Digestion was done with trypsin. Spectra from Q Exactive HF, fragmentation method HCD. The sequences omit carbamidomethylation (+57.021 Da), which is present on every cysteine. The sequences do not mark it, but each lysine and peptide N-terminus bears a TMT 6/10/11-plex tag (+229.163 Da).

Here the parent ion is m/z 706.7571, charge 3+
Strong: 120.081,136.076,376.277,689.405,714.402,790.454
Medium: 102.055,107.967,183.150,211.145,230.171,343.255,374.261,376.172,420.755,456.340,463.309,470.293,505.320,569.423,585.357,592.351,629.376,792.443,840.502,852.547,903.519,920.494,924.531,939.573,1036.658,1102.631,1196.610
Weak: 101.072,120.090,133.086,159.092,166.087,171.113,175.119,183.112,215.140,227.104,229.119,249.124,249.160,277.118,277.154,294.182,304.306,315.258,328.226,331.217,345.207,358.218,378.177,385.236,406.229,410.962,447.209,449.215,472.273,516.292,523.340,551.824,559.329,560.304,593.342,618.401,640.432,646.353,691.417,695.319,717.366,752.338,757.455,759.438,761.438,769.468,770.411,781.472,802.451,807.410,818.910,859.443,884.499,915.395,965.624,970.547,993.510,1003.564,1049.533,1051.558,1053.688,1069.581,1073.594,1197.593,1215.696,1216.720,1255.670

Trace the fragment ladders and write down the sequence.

From precursor m/z 706.7571 and charge 3+, the neutral mass comes to 2117.249 Da.

y-ion series, C-terminus onward, starting at 19.018 (water plus a proton):
y1 376.277: +357.259 = K(+229.16)
y2 505.320: +129.043 = E
y3 592.351: +87.031 = S
y4 689.405: +97.054 = P
y5 790.454: +101.049 = T
The last y ion falls 1327.80 short of MH+, which corresponds to an unassigned stretch

b ladder, starting at 1.007 for a proton, read from the N-terminus:
b1 343.255: +342.248 = L/I with the terminal +229.16
b(n) 640.432: +297.177 = an unassigned stretch
b(n) 769.468: +129.036 = E
b(n) 840.502: +71.034 = A
b(n) 939.573: +99.071 = V
b(n) 1102.631: +163.058 = Y

Given the precursor mass, the b ion at 1102.631 and the y ion at 790.454 break bonds that are 226.18 apart: maybe L/I + L/I

Putting the steps together: L{297.177}EAVY{226.18}TPSEK. This is not a full sequence. L is written for L/I.

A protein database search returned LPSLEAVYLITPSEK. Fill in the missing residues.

PSL accounts for the 297.177 gap (calc. 297.169).
LI accounts for the 226.18 gap (calc. 226.168).
The whole peptide comes to 2117.239 Da, against 2117.249 measured.

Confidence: 0.99
Peak annotations: [(376.28, "y_1"), (505.32, "y_2"), (592.35, "y_3"), (689.41, "y_4"), (345.21, "y_4^2"), (790.45, "y_5"), (343.26, "b_1"), (640.43, "b_4"), (769.47, "b_5"), (840.50, "b_6"), (939.57, "b_7"), (1102.63, "b_8"), (315.26, "a_1"), (328.23, "int. LIT"), (102.06, "Imm-E"), (136.08, "Imm-Y"), (230.17, "tag ion")]